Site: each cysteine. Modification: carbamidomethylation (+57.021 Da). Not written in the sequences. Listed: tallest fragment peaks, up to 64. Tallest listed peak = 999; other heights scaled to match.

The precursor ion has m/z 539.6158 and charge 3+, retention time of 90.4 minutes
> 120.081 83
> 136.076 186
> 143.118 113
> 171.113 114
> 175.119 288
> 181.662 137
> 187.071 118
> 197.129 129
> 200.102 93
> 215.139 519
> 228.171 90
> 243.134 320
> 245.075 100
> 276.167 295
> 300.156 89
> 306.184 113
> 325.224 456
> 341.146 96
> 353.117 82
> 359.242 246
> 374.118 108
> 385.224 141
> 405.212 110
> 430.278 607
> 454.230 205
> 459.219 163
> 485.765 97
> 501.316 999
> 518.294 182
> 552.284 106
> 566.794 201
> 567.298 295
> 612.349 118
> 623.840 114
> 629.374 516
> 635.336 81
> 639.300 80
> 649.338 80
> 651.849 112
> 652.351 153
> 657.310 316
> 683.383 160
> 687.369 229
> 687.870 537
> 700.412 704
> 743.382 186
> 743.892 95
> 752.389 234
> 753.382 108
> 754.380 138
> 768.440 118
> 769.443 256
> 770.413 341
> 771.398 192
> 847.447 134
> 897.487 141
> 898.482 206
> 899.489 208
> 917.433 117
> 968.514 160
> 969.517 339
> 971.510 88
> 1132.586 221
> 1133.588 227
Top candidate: LGIDEELM[Oxidation]AQAAAIR
Confidence: 99%
Close rivals: none found
Modifications: oxidation on M8; Chemical formula: C68H117N19O24S; Explained intensity: 34%; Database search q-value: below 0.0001; Precursor neutral mass: 1615.826 Da; Order taken from the database: L1-G2, I3-E6, A13-I14
Explained peaks: {"a2": 143.118, "b2": 171.113, "y1": 175.119, "y3": 359.242, "internal-DEE": 374.118, "y4": 430.278, "y5": 501.316, "y6-NH3": 612.349, "y6": 629.374, "b6-H2O": 639.300, "b6": 657.310, "y7-NH3": 683.383, "y7": 700.412, "y8": 847.447, "b8": 917.433}

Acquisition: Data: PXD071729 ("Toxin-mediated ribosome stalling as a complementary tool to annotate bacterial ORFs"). Origin (species): Mycobacterium tuberculosis H37Rv. The study uses induction of the ribosome-stalling toxin VapC4 in Mycobacterium tuberculosis to find newly synthesized proteins and help annotate open reading frames. A vapC4 expression plasmid was induced (or not) with anhydrotetracycline in a parental strain and a vapBC4 deletion strain, and nascent proteins were labelled and enriched. Proteins were subjected to digestion with trypsin. The data come from Orbitrap Eclipse.